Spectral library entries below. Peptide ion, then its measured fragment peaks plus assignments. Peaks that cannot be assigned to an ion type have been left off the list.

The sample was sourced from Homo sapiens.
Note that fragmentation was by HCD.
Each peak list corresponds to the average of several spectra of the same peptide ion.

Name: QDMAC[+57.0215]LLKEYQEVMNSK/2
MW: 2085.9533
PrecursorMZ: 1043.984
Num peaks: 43
101.071 181 a1
104.053 156 immonium M
129.102 647 y1-H2O
130.086 163 y1-NH3
133.043 340 immonium C(cam)
136.076 190 immonium Y
147.113 390 y1
202.082 123 internal NS
216.098 161 a2
216.134 189 y2-H2O
226.082 106 b2-H2O
232.075 105 internal AC[+57.0215]
234.145 755 y2
244.093 628 b2
246.127 108 internal C[+57.0215]L-CO
258.109 175 internal QE
274.122 193 internal C[+57.0215]L
331.161 346 y3-NH3
345.159 135 internal AC[+57.0215]L
348.188 960 y3
358.107 351 b3-NH3
375.134 432 b3
428.160 153 b4-H2O
429.144 392 b4-NH3
446.171 448 b4
462.203 199 y4-NH3
479.229 999 y4
578.298 361 y5
589.175 312 b5-NH3
606.203 130 b5
702.263 174 b6-NH3
707.339 222 y6
719.285 134 b6
815.347 113 b7-NH3
835.395 151 y7
922.438 140 y15^2+
998.461 294 y8
1034.977 200 prec-H2O^2+
1035.476 670 prec-NH3^2+
1072.486 111 b9-NH3
1127.505 402 y9
1255.598 506 y10
1368.682 294 y11
Assignment confidence: confident, 99%

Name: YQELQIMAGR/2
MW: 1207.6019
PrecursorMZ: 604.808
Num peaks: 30
129.065 52 internal AG
136.075 999 immonium Y
158.092 38 y1-NH3
175.118 143 y1
214.154 46 internal LQ-CO
215.114 15 y2-NH3
232.140 69 y2
240.097 20 internal QE-H2O
242.149 77 internal LQ
258.108 43 internal QE
264.134 11 a2
275.102 123 b2-NH3
286.150 38 y3-NH3
292.128 289 b2
303.177 143 y3
353.182 48 internal QEL-H2O
371.192 65 internal QEL
404.145 22 b3-NH3
417.192 16 y4-NH3
421.171 106 b3
434.217 181 y4
514.271 49 y9-H2O^2+
547.301 206 y5
658.335 61 y6-NH3
675.359 250 y6
788.443 305 y7
899.476 45 y8-H2O
917.485 614 y8
1028.518 98 y9-NH3
1045.546 20 y9
Assignment confidence: confident, 99%

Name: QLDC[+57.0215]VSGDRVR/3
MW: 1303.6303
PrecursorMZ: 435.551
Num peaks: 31
101.071 40 a1
112.087 43 immonium R-NH3
133.043 110 immonium C(cam)
158.092 57 y1-NH3
175.119 406 y1
214.155 115 a2
215.648 224 y3^2+
224.139 67 b2-H2O
225.123 125 b2-NH3
248.070 39 internal DC[+57.0215]-CO
272.136 59 internal DR
274.188 40 y2
276.065 137 internal DC[+57.0215]
301.672 85 y5^2+
339.167 54 b3-H2O
340.151 59 b3-NH3
345.188 535 y6^2+
394.723 426 y7^2+
429.547 913 prec-H2O^3+
430.288 70 y3
466.227 56 y8-NH3^2+
474.738 710 y8^2+
499.197 73 b4-H2O
523.246 91 y9-H2O^2+
532.252 999 y9^2+
585.311 131 y5-NH3
588.794 137 y10^2+
671.358 33 y6-H2O
672.343 311 y6-NH3
689.370 51 y6
771.411 58 y7-NH3
Assignment confidence: confident, 99%

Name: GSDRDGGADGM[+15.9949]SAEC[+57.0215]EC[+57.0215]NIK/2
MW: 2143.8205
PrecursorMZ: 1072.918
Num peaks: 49
129.102 146 y1-H2O
130.086 82 y1-NH3
133.043 56 immonium C(cam)
147.112 147 y1
260.197 126 y2
272.069 54 internal EC[+57.0215]-H2O
275.081 110 internal C[+57.0215]N
290.080 135 internal EC[+57.0215]
357.213 57 y3-NH3
374.240 131 y3
416.189 68 b4
450.111 50 internal C[+57.0215]EC[+57.0215]
517.245 42 y4-NH3
531.216 280 b5
534.271 215 y4
564.154 48 internal C[+57.0215]EC[+57.0215]N
588.233 40 b6
645.261 27 b7
663.314 56 y5
688.302 41 a8
716.297 124 b8
813.312 37 b9-H2O
823.344 159 y6
831.322 957 b9
888.344 77 b10
911.374 91 y17-CH4SO^2+
943.381 87 y17^2+
952.385 68 y7
971.383 94 b11-CH4SO
1023.416 104 y8
1035.381 96 b11
1040.919 999 prec-CH4SO^2+
1058.414 40 b12-CH4SO
1063.915 52 prec-H2O^2+
1110.455 87 y9
1122.415 37 b12
1129.450 95 b13-CH4SO
1165.460 25 a13
1193.453 102 b13
1250.514 251 y11-CH4SO
1258.494 241 b14-CH4SO
1314.514 100 y11
1322.494 163 b14
1418.524 25 b15-CH4SO
1482.529 24 b15
1547.565 131 b16-CH4SO
1550.613 50 y15-CH4SO
1611.562 41 b16
1821.644 51 b18-CH4SO
Assignment confidence: confident, 99%